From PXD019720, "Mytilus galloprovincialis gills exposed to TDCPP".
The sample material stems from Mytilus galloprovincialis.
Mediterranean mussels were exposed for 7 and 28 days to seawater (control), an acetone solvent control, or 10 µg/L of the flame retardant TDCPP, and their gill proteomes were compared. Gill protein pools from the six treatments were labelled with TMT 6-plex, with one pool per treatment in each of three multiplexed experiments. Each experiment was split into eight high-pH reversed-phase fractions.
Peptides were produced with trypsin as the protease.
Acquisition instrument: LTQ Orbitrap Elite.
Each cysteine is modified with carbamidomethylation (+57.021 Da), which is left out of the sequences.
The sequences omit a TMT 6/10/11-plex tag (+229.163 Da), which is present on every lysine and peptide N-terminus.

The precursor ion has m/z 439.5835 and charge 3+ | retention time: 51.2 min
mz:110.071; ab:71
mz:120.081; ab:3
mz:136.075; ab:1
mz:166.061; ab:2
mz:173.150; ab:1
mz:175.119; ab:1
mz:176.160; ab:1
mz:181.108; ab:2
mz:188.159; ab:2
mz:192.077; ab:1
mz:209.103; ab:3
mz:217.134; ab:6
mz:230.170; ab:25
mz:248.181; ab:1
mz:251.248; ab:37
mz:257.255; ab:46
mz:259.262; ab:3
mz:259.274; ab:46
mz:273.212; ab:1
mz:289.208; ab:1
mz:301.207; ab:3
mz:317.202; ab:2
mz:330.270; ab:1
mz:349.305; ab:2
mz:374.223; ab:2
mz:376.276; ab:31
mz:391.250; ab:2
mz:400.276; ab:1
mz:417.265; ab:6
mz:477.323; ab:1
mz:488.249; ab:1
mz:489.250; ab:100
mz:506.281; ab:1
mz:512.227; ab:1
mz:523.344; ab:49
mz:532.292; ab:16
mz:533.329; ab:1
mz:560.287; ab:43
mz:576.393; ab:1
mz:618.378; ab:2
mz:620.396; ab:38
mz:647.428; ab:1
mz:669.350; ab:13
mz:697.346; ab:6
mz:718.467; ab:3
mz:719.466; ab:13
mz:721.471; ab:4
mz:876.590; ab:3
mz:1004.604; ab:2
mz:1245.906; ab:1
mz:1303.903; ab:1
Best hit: SGDAHPFK (99%)
Matched intensity: 67%
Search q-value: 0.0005
Protein match: Reticulon-like protein (MGAL_10B026016, A0A8B6EAE0)
Location: 236-243
Protein's organism: Mytilus galloprovincialis
Order not shown by the fragments: none
Peaks accounted for:
110.071,immonium H
120.081,immonium F
181.108,internal-AH-CO
209.103,internal-AH
230.170,tag ion
289.208,a(1)
317.202,b(1)
374.223,b(2)
376.276,y(1)
489.250,b(3)
523.344,y(2)
532.292,a(4)
560.287,b(4)
620.396,y(3)
669.350,a(5)
697.346,b(5)